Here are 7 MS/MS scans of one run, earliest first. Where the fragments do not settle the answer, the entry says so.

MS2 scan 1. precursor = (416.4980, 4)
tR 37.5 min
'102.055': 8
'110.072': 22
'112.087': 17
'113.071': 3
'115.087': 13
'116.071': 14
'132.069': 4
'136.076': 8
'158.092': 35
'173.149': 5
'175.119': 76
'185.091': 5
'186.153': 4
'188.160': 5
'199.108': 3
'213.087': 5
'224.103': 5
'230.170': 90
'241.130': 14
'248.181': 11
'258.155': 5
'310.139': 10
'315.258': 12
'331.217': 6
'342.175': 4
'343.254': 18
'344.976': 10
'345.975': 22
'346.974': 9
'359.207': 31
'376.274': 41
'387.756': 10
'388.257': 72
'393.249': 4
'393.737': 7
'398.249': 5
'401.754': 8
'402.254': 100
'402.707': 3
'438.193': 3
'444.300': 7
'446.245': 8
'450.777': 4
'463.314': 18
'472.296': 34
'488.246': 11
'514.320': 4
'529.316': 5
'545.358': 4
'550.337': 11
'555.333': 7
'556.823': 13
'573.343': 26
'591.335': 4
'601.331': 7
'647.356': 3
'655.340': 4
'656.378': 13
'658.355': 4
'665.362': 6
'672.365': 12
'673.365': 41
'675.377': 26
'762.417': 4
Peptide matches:
#1 [TMT6plex]-ESK[TMT6plex]PPDSSK[TMT6plex] as its M+1 isotope	0.99
PTMs: a TMT 6/10/11-plex tag on the N-terminus, a TMT 6/10/11-plex tag on K3 and a TMT 6/10/11-plex tag on K9; Bond coverage: 8 of 8; Protein match: Serotransferrin (TF, Q29443)
Matched peaks:
'102.055': 8 imm E
'110.072': 22 unknown
'112.087': 17 unknown
'113.071': 3 unknown
'115.087': 13 unknown
'116.071': 14 unknown
'132.069': 4 unknown
'136.076': 8 unknown
'158.092': 35 unknown
'173.149': 5 unknown
'175.119': 76 unknown
'185.091': 5 unknown
'186.153': 4 unknown
'188.160': 5 unknown
'199.108': 3 unknown
'213.087': 5 unknown
'224.103': 5 unknown
'230.170': 90 whole tag
'241.130': 14 unknown
'248.181': 11 unknown
'258.155': 5 unknown
'310.139': 10 int PPD
'315.258': 12 unknown
'331.217': 6 a1
'342.175': 4 unknown
'343.254': 18 unknown
'344.976': 10 unknown
'345.975': 22 unknown
'346.974': 9 unknown
'359.207': 31 b1
'376.274': 41 y1
'387.756': 10 unknown
'388.257': 72 unknown
'393.249': 4 b3-H2O^2
'393.737': 7 b3-NH3^2
'398.249': 5 unknown
'401.754': 8 unknown
'402.254': 100 b3^2
'402.707': 3 unknown
'438.193': 3 unknown
'444.300': 7 unknown
'446.245': 8 b2
'450.777': 4 b4^2
'463.314': 18 y2
'472.296': 34 unknown
'488.246': 11 unknown
'514.320': 4 unknown
'529.316': 5 unknown
'545.358': 4 unknown
'550.337': 11 y3
'555.333': 7 unknown
'556.823': 13 b6^2
'573.343': 26 unknown
'591.335': 4 b7-H2O^2
'601.331': 7 unknown
'647.356': 3 y4-H2O
'655.340': 4 unknown
'656.378': 13 unknown
'658.355': 4 unknown
'665.362': 6 y4
'672.365': 12 unknown
'673.365': 41 unknown
'675.377': 26 unknown
'762.417': 4 y5

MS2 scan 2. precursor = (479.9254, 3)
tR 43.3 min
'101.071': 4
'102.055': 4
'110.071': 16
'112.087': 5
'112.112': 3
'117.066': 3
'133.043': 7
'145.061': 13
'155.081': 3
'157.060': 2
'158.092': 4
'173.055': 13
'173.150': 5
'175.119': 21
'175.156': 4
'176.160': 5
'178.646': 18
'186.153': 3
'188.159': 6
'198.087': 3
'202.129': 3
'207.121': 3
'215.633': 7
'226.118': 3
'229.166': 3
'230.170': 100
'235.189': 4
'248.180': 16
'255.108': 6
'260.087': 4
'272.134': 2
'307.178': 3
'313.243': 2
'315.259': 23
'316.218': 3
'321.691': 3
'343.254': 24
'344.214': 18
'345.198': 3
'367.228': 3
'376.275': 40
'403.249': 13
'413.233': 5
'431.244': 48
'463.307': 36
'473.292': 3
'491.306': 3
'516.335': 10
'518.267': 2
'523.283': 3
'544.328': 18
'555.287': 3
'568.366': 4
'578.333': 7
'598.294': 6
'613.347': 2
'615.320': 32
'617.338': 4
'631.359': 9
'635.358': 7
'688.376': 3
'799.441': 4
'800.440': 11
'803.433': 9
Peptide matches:
#1 [TMT6plex]-NSLSGDGN[Deamidated]SK[TMT6plex]	0.99
PTMs: a TMT 6/10/11-plex tag on the N-terminus, deamidation on N8 and a TMT 6/10/11-plex tag on K10; Bond coverage: 9 of 9
Matched peaks:
'101.071': 4 unknown
'102.055': 4 unknown
'110.071': 16 unknown
'112.087': 5 unknown
'112.112': 3 unknown
'117.066': 3 unknown
'133.043': 7 unknown
'145.061': 13 unknown
'155.081': 3 unknown
'157.060': 2 unknown
'158.092': 4 unknown
'173.055': 13 unknown
'173.150': 5 unknown
'175.119': 21 unknown
'175.156': 4 unknown
'176.160': 5 unknown
'178.646': 18 unknown
'186.153': 3 unknown
'188.159': 6 unknown
'198.087': 3 unknown
'202.129': 3 unknown
'207.121': 3 unknown
'215.633': 7 unknown
'226.118': 3 unknown
'229.166': 3 unknown
'230.170': 100 whole tag
'235.189': 4 unknown
'248.180': 16 unknown
'255.108': 6 unknown
'260.087': 4 int SGD
'272.134': 2 unknown
'307.178': 3 unknown
'313.243': 2 unknown
'315.259': 23 unknown
'316.218': 3 a1
'321.691': 3 unknown
'343.254': 24 unknown
'344.214': 18 b1
'345.198': 3 unknown
'367.228': 3 unknown
'376.275': 40 y1
'403.249': 13 a2
'413.233': 5 b2-H2O
'431.244': 48 b2
'463.307': 36 y2
'473.292': 3 unknown
'491.306': 3 unknown
'516.335': 10 a3
'518.267': 2 unknown
'523.283': 3 unknown
'544.328': 18 b3
'555.287': 3 unknown
'568.366': 4 unknown
'578.333': 7 y3
'598.294': 6 unknown
'613.347': 2 b4-H2O
'615.320': 32 unknown
'617.338': 4 y4-H2O
'631.359': 9 b4
'635.358': 7 y4
'688.376': 3 b5
'799.441': 4 unknown
'800.440': 11 unknown
'803.433': 9 unknown

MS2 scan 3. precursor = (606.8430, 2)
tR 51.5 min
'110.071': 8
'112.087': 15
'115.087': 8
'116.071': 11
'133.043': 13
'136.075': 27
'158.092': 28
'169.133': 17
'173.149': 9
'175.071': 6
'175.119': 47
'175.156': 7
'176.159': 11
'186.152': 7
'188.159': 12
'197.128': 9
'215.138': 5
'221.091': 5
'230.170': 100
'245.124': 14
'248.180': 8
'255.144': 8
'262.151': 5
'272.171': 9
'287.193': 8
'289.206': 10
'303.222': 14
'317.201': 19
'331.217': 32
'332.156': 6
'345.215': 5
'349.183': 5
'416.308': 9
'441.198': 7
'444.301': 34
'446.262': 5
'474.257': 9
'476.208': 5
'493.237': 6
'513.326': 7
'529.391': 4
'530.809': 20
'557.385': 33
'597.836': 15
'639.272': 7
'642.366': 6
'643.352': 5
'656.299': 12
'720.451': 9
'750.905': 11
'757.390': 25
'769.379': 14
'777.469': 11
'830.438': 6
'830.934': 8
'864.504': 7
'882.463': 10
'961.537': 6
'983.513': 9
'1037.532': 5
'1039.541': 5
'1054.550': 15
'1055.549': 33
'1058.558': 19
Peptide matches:
#1 [TMT6plex]-TIIYGSSSR	0.99
PTMs: a TMT 6/10/11-plex tag on the N-terminus; Bond coverage: 8 of 8
Matched peaks:
'110.071': 8 unknown
'112.087': 15 imm R-NH3
'115.087': 8 unknown
'116.071': 11 unknown
'133.043': 13 unknown
'136.075': 27 imm Y
'158.092': 28 y1-NH3
'169.133': 17 unknown
'173.149': 9 unknown
'175.071': 6 int SS
'175.119': 47 y1
'175.156': 7 unknown
'176.159': 11 unknown
'186.152': 7 unknown
'188.159': 12 unknown
'197.128': 9 unknown
'215.138': 5 unknown
'221.091': 5 int YG
'230.170': 100 whole tag
'245.124': 14 y2-NH3
'248.180': 8 unknown
'255.144': 8 unknown
'262.151': 5 y2
'272.171': 9 unknown
'287.193': 8 unknown
'289.206': 10 unknown
'303.222': 14 a1
'317.201': 19 unknown
'331.217': 32 b1
'332.156': 6 y3-NH3
'345.215': 5 unknown
'349.183': 5 y3
'416.308': 9 a2
'441.198': 7 unknown
'444.301': 34 b2
'446.262': 5 unknown
'474.257': 9 unknown
'476.208': 5 y5-NH3
'493.237': 6 y5
'513.326': 7 unknown
'529.391': 4 a3
'530.809': 20 unknown
'557.385': 33 b3
'597.836': 15 p-H2O^2
'639.272': 7 y6-NH3
'642.366': 6 unknown
'643.352': 5 unknown
'656.299': 12 y6
'720.451': 9 b4
'750.905': 11 unknown
'757.390': 25 unknown
'769.379': 14 y7
'777.469': 11 b5
'830.438': 6 unknown
'830.934': 8 unknown
'864.504': 7 b6
'882.463': 10 y8
'961.537': 6 unknown
'983.513': 9 unknown
'1037.532': 5 unknown
'1039.541': 5 unknown
'1054.550': 15 unknown
'1055.549': 33 unknown
'1058.558': 19 unknown

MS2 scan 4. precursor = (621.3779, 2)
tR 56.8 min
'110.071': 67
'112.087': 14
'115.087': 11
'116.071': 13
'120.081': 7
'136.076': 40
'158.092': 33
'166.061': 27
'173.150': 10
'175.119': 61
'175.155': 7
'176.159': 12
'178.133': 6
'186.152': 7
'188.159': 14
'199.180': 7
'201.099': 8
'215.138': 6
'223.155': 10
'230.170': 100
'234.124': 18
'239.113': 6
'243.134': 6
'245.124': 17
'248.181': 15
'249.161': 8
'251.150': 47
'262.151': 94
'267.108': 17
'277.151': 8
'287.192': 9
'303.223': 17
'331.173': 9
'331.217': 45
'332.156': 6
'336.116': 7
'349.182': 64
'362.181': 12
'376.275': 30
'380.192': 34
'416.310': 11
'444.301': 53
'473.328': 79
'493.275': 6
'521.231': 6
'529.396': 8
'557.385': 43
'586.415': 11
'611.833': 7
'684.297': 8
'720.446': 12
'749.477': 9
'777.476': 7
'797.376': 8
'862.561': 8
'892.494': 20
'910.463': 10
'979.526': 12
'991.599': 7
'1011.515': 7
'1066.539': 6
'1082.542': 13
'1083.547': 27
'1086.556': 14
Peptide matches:
#1 IHELYLPK[TMT6plex]	0.99
PTMs: a TMT 6/10/11-plex tag on K8; Bond coverage: 6 of 7
Matched peaks:
'110.071': 67 imm H
'112.087': 14 unknown
'115.087': 11 unknown
'116.071': 13 unknown
'120.081': 7 unknown
'136.076': 40 imm Y
'158.092': 33 unknown
'166.061': 27 unknown
'173.150': 10 unknown
'175.119': 61 unknown
'175.155': 7 unknown
'176.159': 12 unknown
'178.133': 6 unknown
'186.152': 7 unknown
'188.159': 14 unknown
'199.180': 7 unknown
'201.099': 8 unknown
'215.138': 6 unknown
'223.155': 10 a2
'230.170': 100 whole tag
'234.124': 18 unknown
'239.113': 6 unknown
'243.134': 6 unknown
'245.124': 17 unknown
'248.181': 15 unknown
'249.161': 8 unknown
'251.150': 47 b2
'262.151': 94 unknown
'267.108': 17 unknown
'277.151': 8 unknown
'287.192': 9 unknown
'303.223': 17 unknown
'331.173': 9 unknown
'331.217': 45 unknown
'332.156': 6 unknown
'336.116': 7 unknown
'349.182': 64 unknown
'362.181': 12 b3-H2O
'376.275': 30 y1
'380.192': 34 b3
'416.310': 11 unknown
'444.301': 53 unknown
'473.328': 79 y2
'493.275': 6 b4
'521.231': 6 unknown
'529.396': 8 unknown
'557.385': 43 unknown
'586.415': 11 y3
'611.833': 7 unknown
'684.297': 8 unknown
'720.446': 12 unknown
'749.477': 9 y4
'777.476': 7 unknown
'797.376': 8 unknown
'862.561': 8 y5
'892.494': 20 unknown
'910.463': 10 unknown
'979.526': 12 unknown
'991.599': 7 y6
'1011.515': 7 unknown
'1066.539': 6 unknown
'1082.542': 13 unknown
'1083.547': 27 unknown
'1086.556': 14 unknown

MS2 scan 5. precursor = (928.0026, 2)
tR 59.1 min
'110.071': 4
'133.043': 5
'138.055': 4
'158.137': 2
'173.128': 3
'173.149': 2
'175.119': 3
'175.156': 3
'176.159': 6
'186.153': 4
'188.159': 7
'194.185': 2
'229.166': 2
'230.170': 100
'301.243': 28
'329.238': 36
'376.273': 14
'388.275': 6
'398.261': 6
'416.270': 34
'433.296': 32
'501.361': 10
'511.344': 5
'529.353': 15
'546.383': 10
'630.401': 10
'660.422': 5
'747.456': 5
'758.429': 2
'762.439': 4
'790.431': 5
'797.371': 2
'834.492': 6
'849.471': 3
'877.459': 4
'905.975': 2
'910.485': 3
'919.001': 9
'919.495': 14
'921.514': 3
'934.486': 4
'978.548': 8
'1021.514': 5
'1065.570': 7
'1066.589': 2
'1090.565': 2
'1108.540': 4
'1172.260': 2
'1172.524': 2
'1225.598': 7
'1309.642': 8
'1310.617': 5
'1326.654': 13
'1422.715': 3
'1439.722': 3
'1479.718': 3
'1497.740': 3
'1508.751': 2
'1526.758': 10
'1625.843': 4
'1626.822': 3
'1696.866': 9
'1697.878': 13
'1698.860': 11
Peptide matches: unassigned

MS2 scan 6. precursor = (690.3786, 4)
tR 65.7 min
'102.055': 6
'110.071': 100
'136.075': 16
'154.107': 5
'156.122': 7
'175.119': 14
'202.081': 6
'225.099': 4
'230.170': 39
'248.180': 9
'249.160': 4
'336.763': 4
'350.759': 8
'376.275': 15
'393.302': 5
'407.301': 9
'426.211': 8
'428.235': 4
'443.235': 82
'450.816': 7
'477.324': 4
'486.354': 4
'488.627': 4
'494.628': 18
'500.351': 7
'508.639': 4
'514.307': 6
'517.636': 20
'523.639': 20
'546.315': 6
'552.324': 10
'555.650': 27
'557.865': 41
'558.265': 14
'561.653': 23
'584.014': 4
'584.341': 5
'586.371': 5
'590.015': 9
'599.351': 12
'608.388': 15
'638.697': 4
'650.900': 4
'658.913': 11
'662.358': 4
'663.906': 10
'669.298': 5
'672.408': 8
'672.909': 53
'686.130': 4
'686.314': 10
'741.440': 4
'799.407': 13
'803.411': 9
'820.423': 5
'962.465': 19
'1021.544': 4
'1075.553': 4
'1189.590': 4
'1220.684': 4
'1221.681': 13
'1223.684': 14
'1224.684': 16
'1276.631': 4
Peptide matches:
#1 [TMT6plex]-K[TMT6plex]LISVDTEHSNIYLQN[Deamidated]GPNR as its M+1 isotope	0.90
PTMs: a TMT 6/10/11-plex tag on the N-terminus, a TMT 6/10/11-plex tag on K1 and deamidation on N16; Bond coverage: 16 of 19; Protein match: ferroxidase (CP, A0A3Q1NJB1)
Matched peaks:
'102.055': 6 imm E
'110.071': 100 imm H
'136.075': 16 imm Y
'154.107': 5 unknown
'156.122': 7 unknown
'175.119': 14 y1
'202.081': 6 int SN
'225.099': 4 int HS
'230.170': 39 whole tag
'248.180': 9 unknown
'249.160': 4 unknown
'336.763': 4 unknown
'350.759': 8 b2^2
'376.275': 15 unknown
'393.302': 5 unknown
'407.301': 9 b3^2
'426.211': 8 y4-NH3
'428.235': 4 unknown
'443.235': 82 y4
'450.816': 7 b4^2
'477.324': 4 unknown
'486.354': 4 unknown
'488.627': 4 unknown
'494.628': 18 b9^3
'500.351': 7 b5^2
'508.639': 4 unknown
'514.307': 6 unknown
'517.636': 20 unknown
'523.639': 20 b10^3
'546.315': 6 unknown
'552.324': 10 unknown
'555.650': 27 unknown
'557.865': 41 b6^2
'558.265': 14 y5
'561.653': 23 b11^3
'584.014': 4 unknown
'584.341': 5 unknown
'586.371': 5 unknown
'590.015': 9 unknown
'599.351': 12 b12^3
'608.388': 15 b7^2
'638.697': 4 unknown
'650.900': 4 unknown
'658.913': 11 unknown
'662.358': 4 unknown
'663.906': 10 b8-H2O^2
'669.298': 5 y6-NH3
'672.408': 8 unknown
'672.909': 53 b8^2
'686.130': 4 unknown
'686.314': 10 y6
'741.440': 4 b9^2
'799.407': 13 y7
'803.411': 9 unknown
'820.423': 5 unknown
'962.465': 19 y8
'1021.544': 4 unknown
'1075.553': 4 y9
'1189.590': 4 y10
'1220.684': 4 unknown
'1221.681': 13 unknown
'1223.684': 14 unknown
'1224.684': 16 unknown
'1276.631': 4 y11

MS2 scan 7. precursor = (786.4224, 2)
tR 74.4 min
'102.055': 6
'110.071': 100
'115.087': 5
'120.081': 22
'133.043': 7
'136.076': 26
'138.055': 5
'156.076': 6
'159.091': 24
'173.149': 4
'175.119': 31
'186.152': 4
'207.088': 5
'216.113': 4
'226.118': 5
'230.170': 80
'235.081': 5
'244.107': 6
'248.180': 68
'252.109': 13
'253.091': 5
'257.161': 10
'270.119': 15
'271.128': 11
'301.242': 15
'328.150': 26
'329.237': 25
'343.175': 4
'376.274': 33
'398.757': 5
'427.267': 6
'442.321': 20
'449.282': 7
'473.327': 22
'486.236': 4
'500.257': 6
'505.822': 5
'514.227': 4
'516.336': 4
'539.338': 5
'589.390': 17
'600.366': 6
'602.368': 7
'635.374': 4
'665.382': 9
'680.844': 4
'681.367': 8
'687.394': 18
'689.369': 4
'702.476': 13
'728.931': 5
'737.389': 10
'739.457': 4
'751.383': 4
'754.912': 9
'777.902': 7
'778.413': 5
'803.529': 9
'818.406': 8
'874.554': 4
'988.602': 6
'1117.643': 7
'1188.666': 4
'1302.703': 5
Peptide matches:
#1 [TMT6plex]-VIFITANEANHN	0.99
PTMs: a TMT 6/10/11-plex tag on the N-terminus; Bond coverage: 10 of 11; Protein match: Alpha-2-macroglobulin (A2M, Q7SIH1)
Matched peaks:
'102.055': 6 imm E
'110.071': 100 imm H
'115.087': 5 unknown
'120.081': 22 imm F
'133.043': 7 unknown
'136.076': 26 unknown
'138.055': 5 unknown
'156.076': 6 unknown
'159.091': 24 unknown
'173.149': 4 unknown
'175.119': 31 unknown
'186.152': 4 unknown
'207.088': 5 unknown
'216.113': 4 unknown
'226.118': 5 unknown
'230.170': 80 whole tag
'235.081': 5 unknown
'244.107': 6 unknown
'248.180': 68 unknown
'252.109': 13 y2-H2O
'253.091': 5 y2-NH3
'257.161': 10 unknown
'270.119': 15 y2
'271.128': 11 unknown
'301.242': 15 a1
'328.150': 26 unknown
'329.237': 25 b1
'343.175': 4 unknown
'376.274': 33 unknown
'398.757': 5 unknown
'427.267': 6 unknown
'442.321': 20 b2
'449.282': 7 unknown
'473.327': 22 unknown
'486.236': 4 unknown
'500.257': 6 unknown
'505.822': 5 unknown
'514.227': 4 unknown
'516.336': 4 unknown
'539.338': 5 unknown
'589.390': 17 b3
'600.366': 6 unknown
'602.368': 7 unknown
'635.374': 4 unknown
'665.382': 9 unknown
'680.844': 4 unknown
'681.367': 8 unknown
'687.394': 18 unknown
'689.369': 4 unknown
'702.476': 13 b4
'728.931': 5 unknown
'737.389': 10 unknown
'739.457': 4 unknown
'751.383': 4 unknown
'754.912': 9 unknown
'777.902': 7 p-NH3^2
'778.413': 5 unknown
'803.529': 9 b5
'818.406': 8 unknown
'874.554': 4 b6
'988.602': 6 b7
'1117.643': 7 b8
'1188.666': 4 b9
'1302.703': 5 b10

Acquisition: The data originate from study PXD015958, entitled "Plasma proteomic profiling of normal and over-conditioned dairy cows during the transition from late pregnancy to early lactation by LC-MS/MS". This one is from Bos taurus. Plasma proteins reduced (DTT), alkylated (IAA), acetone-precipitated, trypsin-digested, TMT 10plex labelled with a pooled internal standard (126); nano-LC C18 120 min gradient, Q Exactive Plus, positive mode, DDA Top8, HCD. Sample conditions: strain: Holstein; material: blood plasma. The sample was digested using trypsin. Analysis was carried out on Q Exactive Plus.